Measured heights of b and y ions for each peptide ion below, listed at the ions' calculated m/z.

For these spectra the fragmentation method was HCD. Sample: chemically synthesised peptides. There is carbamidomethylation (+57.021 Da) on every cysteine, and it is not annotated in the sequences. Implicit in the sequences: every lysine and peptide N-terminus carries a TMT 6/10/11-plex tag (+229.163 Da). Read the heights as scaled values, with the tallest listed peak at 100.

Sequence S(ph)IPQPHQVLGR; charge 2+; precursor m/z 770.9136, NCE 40
1144.659 14 "y_10+", 1031.574 100 "y_9+", 934.522 7 "y_8+", 806.463 53 "y_7+", 735.364 11 "b_4+",
709.410 9 "y_6+", 572.352 16 "y_5+", 549.271 7 "b_7++", 516.291 5 "y_9++", 485.241 7 "b_6++",
444.293 14 "y_4+", 403.735 6 "y_7++", 397.169 35 "b_1+", 355.209 9 "y_6++", 345.224 14 "y_3+",
232.140 10 "y_2+", 175.119 29 "y_1+"

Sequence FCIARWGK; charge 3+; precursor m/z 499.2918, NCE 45
1119.629 2 "y_7+", 877.492 2 "b_5+", 721.390 22 "b_4+", 650.353 29 "b_3+", 619.377 41 "y_3+",
560.318 6 "y_7++", 537.269 100 "b_2+", 480.303 4 "y_6++", 439.249 6 "b_5++", 433.297 78 "y_2+",
423.761 2 "y_5++", 377.239 46 "b_1+", 376.276 27 "y_1+"

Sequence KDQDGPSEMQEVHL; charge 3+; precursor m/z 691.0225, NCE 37
1315.689 4 "b_8+", 1002.562 3 "b_5+", 945.541 17 "b_4+", 901.953 5 "b_12++", 852.419 53 "b_11++",
787.898 59 "b_10++", 723.869 46 "b_9++", 702.455 12 "b_2+", 658.348 100 "b_8++", 593.827 25 "b_7++",
587.428 9 "b_1+", 550.311 5 "b_6++", 501.785 13 "b_5++", 473.274 63 "b_4++", 415.760 4 "b_3++",
368.229 3 "y_3+", 351.731 26 "b_2++", 294.218 4 "b_1++", 269.161 70 "y_2+", 132.102 5 "y_1+"

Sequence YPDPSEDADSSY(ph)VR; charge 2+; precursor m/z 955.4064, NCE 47
1305.500 4 "y_11+", 1033.468 3 "b_7+", 992.372 2 "y_8+", 918.441 1 "b_6+", 877.345 14 "y_7+",
806.308 4 "y_6+", 691.281 51 "y_5+", 605.313 53 "b_3+", 604.249 7 "y_4+", 490.286 4 "b_2+",
393.234 78 "b_1+", 274.187 17 "y_2+", 175.119 100 "y_1+"

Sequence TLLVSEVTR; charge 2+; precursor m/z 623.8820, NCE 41
971.597 7 "b_7+", 916.546 29 "y_8+", 872.529 48 "b_6+", 803.462 28 "y_7+", 743.486 39 "b_5+",
690.378 23 "y_6+", 656.454 54 "b_4+", 591.310 17 "y_5+", 557.386 100 "b_3+", 504.278 8 "y_4+",
444.302 69 "b_2+", 375.235 36 "y_3+", 331.218 55 "b_1+", 276.167 15 "y_2+", 175.119 94 "y_1+"

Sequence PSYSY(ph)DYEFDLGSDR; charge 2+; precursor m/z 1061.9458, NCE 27
1948.773 10 "b_14+", 1689.692 7 "b_11+", 1576.608 46 "b_10+", 1546.573 7 "y_12+", 1314.513 16 "b_8+",
1185.470 9 "b_7+", 1101.485 45 "y_9+", 938.421 5 "y_8+", 809.379 21 "y_7+", 664.350 5 "b_4+",
662.310 13 "y_6+", 577.318 15 "b_3+", 547.283 100 "y_5+", 434.199 17 "y_4+", 414.255 13 "b_2+",
377.178 4 "y_3+", 175.119 45 "y_1+"

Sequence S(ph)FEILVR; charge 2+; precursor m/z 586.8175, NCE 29
998.516 27 "b_6+", 899.448 35 "b_5+", 786.364 38 "b_4+", 776.466 35 "y_6+", 673.280 33 "b_3+",
629.398 12 "y_5+", 500.355 48 "y_4+", 397.169 36 "b_1+", 387.271 38 "y_3+", 274.187 18 "y_2+",
175.119 100 "y_1+"

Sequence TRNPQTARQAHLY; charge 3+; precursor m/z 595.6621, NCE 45
1184.617 12 "y_10+", 998.558 16 "b_7+", 959.506 14 "y_8+", 858.458 11 "y_7+", 745.911 19 "b_11++",
698.415 9 "b_4+", 677.381 32 "b_10++", 641.862 30 "b_9++", 601.362 19 "b_3+", 577.833 95 "b_8++",
499.783 19 "b_7++", 487.319 19 "b_2+", 464.264 18 "b_6++", 432.224 21 "y_3+", 413.740 12 "b_5++",
331.218 21 "b_1+", 301.185 30 "b_3++", 295.165 25 "y_2+", 244.163 100 "b_2++", 182.081 37 "y_1+"

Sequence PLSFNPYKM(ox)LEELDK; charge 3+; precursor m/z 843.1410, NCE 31
1076.574 33 "b_14++", 1044.558 67 "y_13++", 703.416 33 "b_8++", 376.276 100 "y_1+"

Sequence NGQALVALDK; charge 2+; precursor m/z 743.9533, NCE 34
1143.693 6 "y_9+", 1111.631 32 "b_9+", 996.604 10 "b_8+", 958.613 14 "y_7+", 887.576 14 "y_6+",
883.520 21 "b_7+", 812.483 39 "b_6+", 774.492 27 "y_5+", 713.414 41 "b_5+", 675.424 37 "y_4+",
604.387 18 "y_3+", 600.330 29 "b_4+", 529.293 23 "b_3+", 491.303 19 "y_2+", 401.235 10 "b_2+",
376.276 100 "y_1+", 344.213 25 "b_1+"

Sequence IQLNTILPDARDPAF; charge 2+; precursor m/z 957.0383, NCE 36
1570.822 3 "y_14+", 1442.764 2 "y_13+", 1329.680 4 "y_12+", 1237.735 10 "b_9+", 1215.637 3 "y_11+",
1114.589 2 "y_10+", 1025.656 21 "b_7+", 1001.505 6 "y_9+", 912.572 20 "b_6+", 888.421 11 "y_8+",
799.488 28 "b_5+", 790.454 25 "b_12++", 732.940 4 "b_11++", 698.440 19 "b_4+", 676.341 100 "y_6+",
605.304 3 "y_5+", 584.397 16 "b_3+", 471.313 42 "b_2+", 449.203 3 "y_4+", 343.254 40 "b_1+",
334.176 10 "y_3+", 237.123 1 "y_2+"